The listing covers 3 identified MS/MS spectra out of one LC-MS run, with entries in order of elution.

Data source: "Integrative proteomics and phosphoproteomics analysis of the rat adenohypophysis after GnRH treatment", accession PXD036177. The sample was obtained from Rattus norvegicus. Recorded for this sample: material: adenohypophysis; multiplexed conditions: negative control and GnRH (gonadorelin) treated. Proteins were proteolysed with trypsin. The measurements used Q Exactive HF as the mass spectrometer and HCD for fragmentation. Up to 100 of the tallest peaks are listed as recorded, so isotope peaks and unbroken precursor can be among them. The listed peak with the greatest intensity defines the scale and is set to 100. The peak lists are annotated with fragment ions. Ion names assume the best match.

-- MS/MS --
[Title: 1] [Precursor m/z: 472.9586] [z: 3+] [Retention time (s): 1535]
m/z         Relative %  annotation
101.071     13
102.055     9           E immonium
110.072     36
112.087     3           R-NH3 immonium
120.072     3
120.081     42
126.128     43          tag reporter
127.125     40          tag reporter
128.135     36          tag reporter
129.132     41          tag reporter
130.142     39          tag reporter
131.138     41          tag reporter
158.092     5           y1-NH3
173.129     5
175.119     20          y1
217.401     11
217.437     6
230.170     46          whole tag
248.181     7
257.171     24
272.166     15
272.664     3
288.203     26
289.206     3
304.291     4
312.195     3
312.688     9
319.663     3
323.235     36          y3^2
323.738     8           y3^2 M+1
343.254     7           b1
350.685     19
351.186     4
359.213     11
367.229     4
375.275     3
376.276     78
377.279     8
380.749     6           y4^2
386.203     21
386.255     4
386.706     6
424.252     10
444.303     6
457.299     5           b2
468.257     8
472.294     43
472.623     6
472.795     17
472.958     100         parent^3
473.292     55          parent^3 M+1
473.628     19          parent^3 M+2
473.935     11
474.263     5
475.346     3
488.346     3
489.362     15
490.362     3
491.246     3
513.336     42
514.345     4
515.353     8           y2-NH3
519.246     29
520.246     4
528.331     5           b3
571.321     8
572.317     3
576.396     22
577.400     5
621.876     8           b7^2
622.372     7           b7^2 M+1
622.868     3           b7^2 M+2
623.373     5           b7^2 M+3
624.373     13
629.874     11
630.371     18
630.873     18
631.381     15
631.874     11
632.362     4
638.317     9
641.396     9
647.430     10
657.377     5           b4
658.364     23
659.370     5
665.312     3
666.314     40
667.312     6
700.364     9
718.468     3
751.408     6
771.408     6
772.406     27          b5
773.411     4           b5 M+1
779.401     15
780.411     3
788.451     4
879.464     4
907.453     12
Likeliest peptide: [TMT6plex]-LNAEDIK[TMT6plex]R (very likely)
Formula: C56[13C]8H111N15[15N]2O18
Backbone bonds with an ion: 6 of 7

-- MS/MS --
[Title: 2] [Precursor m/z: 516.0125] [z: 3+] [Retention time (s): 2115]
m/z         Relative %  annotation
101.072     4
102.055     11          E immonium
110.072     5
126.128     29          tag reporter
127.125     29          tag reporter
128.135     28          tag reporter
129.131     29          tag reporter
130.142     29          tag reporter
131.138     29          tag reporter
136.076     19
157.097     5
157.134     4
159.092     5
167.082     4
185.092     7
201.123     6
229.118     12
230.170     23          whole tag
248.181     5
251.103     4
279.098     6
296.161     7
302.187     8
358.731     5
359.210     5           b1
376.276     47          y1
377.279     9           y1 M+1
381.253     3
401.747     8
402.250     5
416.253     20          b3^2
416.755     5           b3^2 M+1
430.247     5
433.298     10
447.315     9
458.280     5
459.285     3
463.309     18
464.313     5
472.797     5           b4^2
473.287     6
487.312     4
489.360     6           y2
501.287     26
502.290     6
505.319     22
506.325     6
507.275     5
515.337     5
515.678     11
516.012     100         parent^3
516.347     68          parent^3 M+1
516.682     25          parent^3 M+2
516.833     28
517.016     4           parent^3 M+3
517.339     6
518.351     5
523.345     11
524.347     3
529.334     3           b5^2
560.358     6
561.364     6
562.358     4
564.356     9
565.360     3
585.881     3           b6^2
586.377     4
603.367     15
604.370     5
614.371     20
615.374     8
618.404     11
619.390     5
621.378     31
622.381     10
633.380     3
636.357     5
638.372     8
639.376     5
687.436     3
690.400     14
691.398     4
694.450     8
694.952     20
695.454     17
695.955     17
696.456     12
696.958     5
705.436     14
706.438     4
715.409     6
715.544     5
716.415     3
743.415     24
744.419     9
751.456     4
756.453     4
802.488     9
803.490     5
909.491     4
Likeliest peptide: [TMT6plex]-EK[TMT6plex]DLLIK[TMT6plex] (very likely) / [TMT6plex]-EK[TMT6plex]DLLLK[TMT6plex] (long shot)
Formula: C63[13C]12H131N12[15N]3O18
Backbone bonds with an ion: 5 of 6

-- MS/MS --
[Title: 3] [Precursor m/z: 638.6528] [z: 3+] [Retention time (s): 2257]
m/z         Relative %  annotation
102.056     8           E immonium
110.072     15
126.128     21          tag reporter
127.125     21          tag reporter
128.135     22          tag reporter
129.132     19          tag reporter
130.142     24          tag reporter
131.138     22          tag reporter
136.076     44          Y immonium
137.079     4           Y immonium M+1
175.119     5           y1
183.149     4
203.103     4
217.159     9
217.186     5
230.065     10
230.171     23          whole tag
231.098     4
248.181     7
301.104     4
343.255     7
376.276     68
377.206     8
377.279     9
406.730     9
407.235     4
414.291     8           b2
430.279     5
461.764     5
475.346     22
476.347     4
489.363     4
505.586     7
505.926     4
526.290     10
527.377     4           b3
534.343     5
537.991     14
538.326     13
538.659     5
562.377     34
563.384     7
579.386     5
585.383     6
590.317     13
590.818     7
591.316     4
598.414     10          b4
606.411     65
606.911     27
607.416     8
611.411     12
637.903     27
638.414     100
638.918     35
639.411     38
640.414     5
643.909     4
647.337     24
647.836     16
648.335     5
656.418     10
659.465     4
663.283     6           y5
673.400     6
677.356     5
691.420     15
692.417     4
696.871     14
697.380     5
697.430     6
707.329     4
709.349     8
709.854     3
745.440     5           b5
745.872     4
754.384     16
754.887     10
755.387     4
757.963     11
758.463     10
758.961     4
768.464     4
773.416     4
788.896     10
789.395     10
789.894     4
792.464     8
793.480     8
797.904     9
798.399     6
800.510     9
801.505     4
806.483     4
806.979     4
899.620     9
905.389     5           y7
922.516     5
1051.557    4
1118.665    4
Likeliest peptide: [TMT6plex]-ALLAM[Oxidation]YTNQAEQC[Carbamidomethyl]R (very likely)
Formula: C77[13C]4H133N22[15N]O26S2
Backbone bonds with an ion: 7 of 13
Probably co-isolated: [TMT6plex]-LLEAHEEQNVDSYTESVK[TMT6plex] (4+, m/z 638.09): y1 376.276, y2 475.346, y3 562.377, b3 585.383, b4 656.418, y4 691.420, y5 792.464, b5 793.480, b6 922.516, b7 1051.557